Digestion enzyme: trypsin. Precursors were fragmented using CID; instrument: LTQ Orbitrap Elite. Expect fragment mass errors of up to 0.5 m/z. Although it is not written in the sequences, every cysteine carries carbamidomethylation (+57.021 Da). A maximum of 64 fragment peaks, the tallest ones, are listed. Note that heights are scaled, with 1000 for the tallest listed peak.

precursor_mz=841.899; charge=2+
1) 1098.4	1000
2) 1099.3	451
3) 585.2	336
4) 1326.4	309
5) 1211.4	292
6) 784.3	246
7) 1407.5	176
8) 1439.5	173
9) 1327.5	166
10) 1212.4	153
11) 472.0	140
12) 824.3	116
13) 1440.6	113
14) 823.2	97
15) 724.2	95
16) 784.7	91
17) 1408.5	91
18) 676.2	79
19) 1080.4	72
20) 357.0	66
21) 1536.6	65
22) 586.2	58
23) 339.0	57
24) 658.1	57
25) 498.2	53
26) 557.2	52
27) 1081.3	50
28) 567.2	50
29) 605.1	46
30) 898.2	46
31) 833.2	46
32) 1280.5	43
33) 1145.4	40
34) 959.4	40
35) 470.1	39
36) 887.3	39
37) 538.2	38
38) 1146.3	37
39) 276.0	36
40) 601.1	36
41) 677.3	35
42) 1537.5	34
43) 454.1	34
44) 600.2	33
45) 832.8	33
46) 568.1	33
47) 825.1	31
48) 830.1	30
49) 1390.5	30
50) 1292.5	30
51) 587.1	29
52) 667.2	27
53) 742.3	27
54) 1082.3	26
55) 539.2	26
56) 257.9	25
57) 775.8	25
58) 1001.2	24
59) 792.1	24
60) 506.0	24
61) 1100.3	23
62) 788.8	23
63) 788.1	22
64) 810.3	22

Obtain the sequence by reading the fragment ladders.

Precursor m/z = 841.899, charge = 2+, neutral mass = 1681.783 Da.

With water plus a proton (19.018) as the starting point, the y ladder from the C-terminus reads:
y2 276.0: +257.0 = possibly A + W, or C(+57.02) + P, or E + K/Q, or R + T (order not shown)
y4 538.2: +262.2 = possibly D + F, or D + M(+15.99), or M + M, or V + Y (order not shown)
y5 667.2: +129.0 = E
y6 724.2: +57.0 = G
y7 887.3: +163.1 = Y
y8 1001.2: +113.9 = N
y9 1098.4: +97.2 = P
y10 1211.4: +113.0 = L/I
y11 1326.4: +115.0 = D
y12 1439.5: +113.1 = L/I
Between the last y ion and the whole peptide (MH+): 243.3 = possibly D + K/Q, or E + N, or G + W, or R + S (order not shown)

From a start of one proton (1.007), the b ions read from the N-terminal end:
b? 357.0: +356.0 = unidentified residues
b? 472.0: +115.0 = D
b? 585.2: +113.2 = L/I
b? 959.4: +374.2 = unidentified residues
b? 1145.4: +186.0 = possibly W, or A + D, or E + G, or S + V (order not shown)
b? 1292.5: +147.1 = F
b? 1407.5: +115.0 = D
b? 1536.6: +129.1 = E
Last b ion to whole peptide (MH+, less water): 128.2 = K/Q

Putting the steps together: [gap 243.3]LDLPNYGEFDE(K/Q). This is not a full sequence. L stands for leucine or isoleucine, which have the same mass.

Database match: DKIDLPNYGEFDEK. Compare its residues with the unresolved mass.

243.3 = DK (calculated 243.122)
Calculated mass 1681.784 Da; observed 1681.783 Da.

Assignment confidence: 99%
Ions assigned:
  276.0 y2
  339.0 b3-H2O
  357.0 b3
  454.1 b4-H2O
  472.0 b4
  538.2 y4
  557.2 a5
  567.2 b5-H2O
  585.2 b5
  586.2 b5 M+1
  667.2 y5
  724.2 y6
  784.3 y13^2+
  832.8 precursor-H2O^2+
  887.3 y7
  959.4 b8
  1001.2 y8
  1080.4 y9-H2O
  1098.4 y9
  1099.3 y9 M+1
  1145.4 b10
  1211.4 y10
  1212.4 y10 M+1
  1292.5 b11
  1326.4 y11
  1327.5 y11 M+1
  1390.5 b12-NH3
  1407.5 b12
  1408.5 b12 M+1
  1439.5 y12
  1440.6 y12 M+1
  1536.6 b13
  1537.5 b13 M+1